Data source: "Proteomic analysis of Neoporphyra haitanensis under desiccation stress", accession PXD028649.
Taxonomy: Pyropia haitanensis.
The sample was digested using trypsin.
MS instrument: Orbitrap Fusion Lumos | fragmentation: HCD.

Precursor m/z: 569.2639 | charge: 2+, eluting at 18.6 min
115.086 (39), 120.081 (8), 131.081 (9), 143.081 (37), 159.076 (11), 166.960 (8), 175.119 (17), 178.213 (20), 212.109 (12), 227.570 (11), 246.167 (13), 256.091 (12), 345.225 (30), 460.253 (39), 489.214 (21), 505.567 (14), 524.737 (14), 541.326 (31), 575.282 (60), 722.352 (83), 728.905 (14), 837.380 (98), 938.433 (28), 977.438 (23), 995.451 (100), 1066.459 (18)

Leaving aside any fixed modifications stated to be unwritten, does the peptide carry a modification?
No modification to report.

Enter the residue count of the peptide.
It has 11 residues.

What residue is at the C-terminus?
That is arginine (R).

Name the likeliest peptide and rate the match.
AAGTDFDDVAR
ID confidence: very strong

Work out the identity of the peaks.
175.119 y1 | 345.225 y3 | 460.253 y4 | 575.282 y5 | 722.352 y6 | 837.380 y7 | 938.433 y8 | 995.451 y9 | 143.081 b2 | 977.438 y9-H2O | 489.214 y9-H2O²⁺ | 524.737 y10-H2O²⁺ | 115.086 a2 | 131.081 internal-GT-CO | 159.076 internal-GT | 120.081 imm(F)

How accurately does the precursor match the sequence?
Error +3.0 ppm vs. calculated m/z 569.2622.

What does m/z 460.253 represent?
The signal at m/z 460.253 corresponds to y4, namely the last 4 residues (DVAR), charge 1+.